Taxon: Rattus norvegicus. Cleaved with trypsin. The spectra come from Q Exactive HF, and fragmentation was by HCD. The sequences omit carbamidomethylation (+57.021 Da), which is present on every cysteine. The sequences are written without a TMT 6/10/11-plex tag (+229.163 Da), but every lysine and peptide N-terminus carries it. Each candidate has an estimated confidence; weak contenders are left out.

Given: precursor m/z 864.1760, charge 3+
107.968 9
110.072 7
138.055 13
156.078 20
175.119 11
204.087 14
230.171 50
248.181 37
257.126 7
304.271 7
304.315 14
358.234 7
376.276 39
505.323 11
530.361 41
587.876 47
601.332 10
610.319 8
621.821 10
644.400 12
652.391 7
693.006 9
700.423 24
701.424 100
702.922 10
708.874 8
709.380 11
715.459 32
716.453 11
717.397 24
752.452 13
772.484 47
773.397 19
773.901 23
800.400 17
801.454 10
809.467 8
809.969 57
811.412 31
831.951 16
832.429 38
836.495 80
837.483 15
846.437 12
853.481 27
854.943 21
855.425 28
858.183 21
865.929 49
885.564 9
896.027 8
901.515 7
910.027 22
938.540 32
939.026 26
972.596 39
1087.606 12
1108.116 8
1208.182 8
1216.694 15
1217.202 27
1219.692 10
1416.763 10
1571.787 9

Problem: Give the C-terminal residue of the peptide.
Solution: K, lysine.

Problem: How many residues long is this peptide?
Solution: 15 residues long.

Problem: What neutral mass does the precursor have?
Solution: A neutral mass of 2589.506 Da follows from (m/z − 1.00728) × 3.

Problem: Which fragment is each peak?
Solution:
y_1: 376.276
y_2: 505.323
y_4: 715.459
y_4++: 358.234
y_5: 772.484
y_6: 885.564
y_7: 972.596
b_3++: 530.361
b_4++: 587.876
b_5++: 652.391
b_6++: 702.922
b_7++: 752.452
b_8++: 809.969
b_9++: 853.481
b_10++: 910.027
b_11++: 938.540
b_14++: 1108.116
b_8-NH3++: 801.454
b_10-NH3++: 901.515
precursor-H2O+++: 858.183
intact tag: 230.171

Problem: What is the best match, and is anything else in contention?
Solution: KKDDETVDSLGPLEK
Confidence: almost certain

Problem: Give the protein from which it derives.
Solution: Cell division cycle 23 (Cdc23, A0A8I6AB31), residues 129 to 143.

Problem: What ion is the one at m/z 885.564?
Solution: Peak at m/z 885.564, assigned y_6: the last 6 residues (LGPLEK), charge 1+.